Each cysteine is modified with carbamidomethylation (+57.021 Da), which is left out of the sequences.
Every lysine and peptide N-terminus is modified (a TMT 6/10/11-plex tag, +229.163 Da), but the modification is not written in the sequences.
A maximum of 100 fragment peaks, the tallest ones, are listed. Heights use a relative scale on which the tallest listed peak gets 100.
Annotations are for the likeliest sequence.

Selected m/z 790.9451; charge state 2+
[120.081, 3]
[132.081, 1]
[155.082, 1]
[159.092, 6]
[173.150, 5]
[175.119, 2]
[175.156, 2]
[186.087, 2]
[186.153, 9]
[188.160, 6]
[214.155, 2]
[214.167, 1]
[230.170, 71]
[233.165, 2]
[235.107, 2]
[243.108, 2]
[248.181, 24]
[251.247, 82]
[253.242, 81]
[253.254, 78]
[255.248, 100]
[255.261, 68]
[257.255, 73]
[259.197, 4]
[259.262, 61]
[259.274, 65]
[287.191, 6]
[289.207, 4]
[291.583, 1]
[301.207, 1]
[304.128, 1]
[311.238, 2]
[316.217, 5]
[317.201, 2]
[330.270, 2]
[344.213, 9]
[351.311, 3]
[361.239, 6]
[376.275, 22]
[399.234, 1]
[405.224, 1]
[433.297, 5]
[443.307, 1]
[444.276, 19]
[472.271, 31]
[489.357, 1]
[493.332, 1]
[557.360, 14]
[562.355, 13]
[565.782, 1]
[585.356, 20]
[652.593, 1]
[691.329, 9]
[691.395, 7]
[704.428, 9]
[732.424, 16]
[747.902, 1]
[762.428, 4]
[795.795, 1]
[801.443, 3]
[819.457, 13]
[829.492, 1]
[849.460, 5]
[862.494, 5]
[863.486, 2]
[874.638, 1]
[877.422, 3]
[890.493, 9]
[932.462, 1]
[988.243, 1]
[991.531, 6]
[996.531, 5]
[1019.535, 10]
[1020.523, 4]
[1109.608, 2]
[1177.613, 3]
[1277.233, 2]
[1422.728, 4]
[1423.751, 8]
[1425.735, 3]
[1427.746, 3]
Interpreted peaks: 376.275 (y1), 562.355 (y2), 691.395 (y3), 762.428 (y4), 849.460 (y5), 996.531 (y6), 1109.608 (y7), 287.191 (b1), 344.213 (b2), 472.271 (b3), 585.356 (b4), 732.424 (b5), 819.457 (b6), 890.493 (b7), 1019.535 (b8), 801.443 (b6-H2O), 259.197 (a1), 316.217 (a2), 444.276 (a3), 557.360 (a4), 704.428 (a5), 862.494 (a7), 120.081 (immonium F), 159.092 (immonium W), 230.170 (tag ion)
Plausible peptides:
1) GGQLFSAEWK (confidence 0.99)
Molecular formula: C68[13C]8H115N15[15N]2O19
Share of listed intensity explained: 29%
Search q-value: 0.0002

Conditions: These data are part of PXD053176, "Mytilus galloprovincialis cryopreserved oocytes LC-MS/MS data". Species sampled: Mytilus galloprovincialis. Recorded for this sample: material: oocytes; multiplexed conditions: seawater control, DMSO 1.5 M, ethylene glycol 1.5 M, each cryoprotectant with flash freezing or monitored slow freezing; fraction: 7. The proteins underwent trypsin digestion. Tandem mass spectra were obtained on LTQ Orbitrap Elite.